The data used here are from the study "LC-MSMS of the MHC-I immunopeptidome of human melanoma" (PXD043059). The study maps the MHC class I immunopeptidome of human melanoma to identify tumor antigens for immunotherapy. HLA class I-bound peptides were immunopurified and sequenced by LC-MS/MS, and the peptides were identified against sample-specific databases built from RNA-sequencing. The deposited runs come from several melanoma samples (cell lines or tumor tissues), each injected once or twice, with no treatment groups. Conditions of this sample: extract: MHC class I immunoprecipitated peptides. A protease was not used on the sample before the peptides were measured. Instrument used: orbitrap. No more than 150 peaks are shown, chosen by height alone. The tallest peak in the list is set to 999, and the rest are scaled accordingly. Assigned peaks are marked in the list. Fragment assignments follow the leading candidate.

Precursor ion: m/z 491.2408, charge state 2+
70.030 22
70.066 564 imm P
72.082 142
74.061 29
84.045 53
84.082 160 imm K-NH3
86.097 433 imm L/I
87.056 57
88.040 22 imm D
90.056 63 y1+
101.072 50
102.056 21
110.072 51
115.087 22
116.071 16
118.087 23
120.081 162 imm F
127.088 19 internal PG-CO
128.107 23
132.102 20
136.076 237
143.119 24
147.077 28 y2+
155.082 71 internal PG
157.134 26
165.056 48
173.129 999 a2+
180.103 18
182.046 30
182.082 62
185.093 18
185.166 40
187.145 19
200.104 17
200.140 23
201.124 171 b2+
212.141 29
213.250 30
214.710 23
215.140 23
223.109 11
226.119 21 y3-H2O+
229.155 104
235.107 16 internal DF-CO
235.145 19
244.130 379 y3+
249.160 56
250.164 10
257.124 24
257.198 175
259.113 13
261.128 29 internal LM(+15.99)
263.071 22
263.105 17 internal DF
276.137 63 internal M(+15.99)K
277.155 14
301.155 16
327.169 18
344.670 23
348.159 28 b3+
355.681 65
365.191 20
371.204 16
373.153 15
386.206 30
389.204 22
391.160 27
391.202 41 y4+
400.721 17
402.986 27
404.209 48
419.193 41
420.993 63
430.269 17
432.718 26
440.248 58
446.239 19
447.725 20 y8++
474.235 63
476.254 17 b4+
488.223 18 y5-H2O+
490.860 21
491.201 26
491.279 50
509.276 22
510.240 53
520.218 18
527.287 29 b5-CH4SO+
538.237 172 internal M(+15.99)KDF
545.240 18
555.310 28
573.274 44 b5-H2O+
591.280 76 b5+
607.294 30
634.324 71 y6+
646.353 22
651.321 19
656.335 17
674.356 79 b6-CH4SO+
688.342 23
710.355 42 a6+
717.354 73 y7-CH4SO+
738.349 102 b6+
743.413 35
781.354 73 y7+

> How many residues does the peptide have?
Length: 9 residues.

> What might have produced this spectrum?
{"SLM(+15.99)KDFPGA": 0.99}

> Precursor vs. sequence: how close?
+3.4 ppm, based on a calculated m/z of 491.2391.